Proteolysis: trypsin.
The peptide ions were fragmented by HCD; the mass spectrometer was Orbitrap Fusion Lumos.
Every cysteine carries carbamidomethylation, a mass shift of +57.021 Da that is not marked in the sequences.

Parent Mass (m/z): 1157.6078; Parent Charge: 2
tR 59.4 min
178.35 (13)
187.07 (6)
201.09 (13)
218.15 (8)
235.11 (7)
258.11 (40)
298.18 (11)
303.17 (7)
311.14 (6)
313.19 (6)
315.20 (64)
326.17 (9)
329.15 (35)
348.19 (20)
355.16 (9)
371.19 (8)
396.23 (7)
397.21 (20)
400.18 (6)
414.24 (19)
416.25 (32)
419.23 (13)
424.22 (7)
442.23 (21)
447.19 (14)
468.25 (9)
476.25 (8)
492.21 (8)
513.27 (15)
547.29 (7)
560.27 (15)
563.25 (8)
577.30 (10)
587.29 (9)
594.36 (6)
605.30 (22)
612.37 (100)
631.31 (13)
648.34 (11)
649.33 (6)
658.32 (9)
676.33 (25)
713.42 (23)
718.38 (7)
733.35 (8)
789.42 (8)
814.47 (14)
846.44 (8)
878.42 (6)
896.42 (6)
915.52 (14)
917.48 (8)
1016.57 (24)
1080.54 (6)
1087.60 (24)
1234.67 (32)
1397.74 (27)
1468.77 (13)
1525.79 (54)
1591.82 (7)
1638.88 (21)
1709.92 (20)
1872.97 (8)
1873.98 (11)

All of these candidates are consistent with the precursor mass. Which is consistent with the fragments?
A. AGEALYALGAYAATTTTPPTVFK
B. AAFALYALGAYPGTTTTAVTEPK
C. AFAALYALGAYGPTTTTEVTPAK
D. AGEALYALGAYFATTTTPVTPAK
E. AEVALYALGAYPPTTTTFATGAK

The peptide is AGEALYALGAYFATTTTPVTPAK (D).

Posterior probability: 99%
Annotation:
GE internal 187.07
EA internal 201.09
y(2) 218.15
YA internal 235.11
b(3) 258.11
y(3)-NH3 298.18
b(4)-H2O 311.14
ALGA internal 313.19
y(3) 315.20
b(4) 329.15
ALY internal 348.19
GEAL internal 371.19
a(5) 414.24
y(4) 416.25
ALYA internal 419.23
b(5)-H2O 424.22
b(5) 442.23
a(6) 577.30
b(6)-H2O 587.29
y(6)-H2O 594.36
b(6) 605.30
y(6) 612.37
a(7) 648.34
b(7)-H2O 658.32
b(7) 676.33
y(7) 713.42
b(8) 789.42
y(8) 814.47
b(9) 846.44
y(9) 915.52
b(10) 917.48
y(10) 1016.57
b(11) 1080.54
y(11) 1087.60
y(12) 1234.67
y(13) 1397.74
y(14) 1468.77
y(15) 1525.79
y(16) 1638.88
y(17) 1709.92
y(18) 1872.97
y(18) iso1 1873.98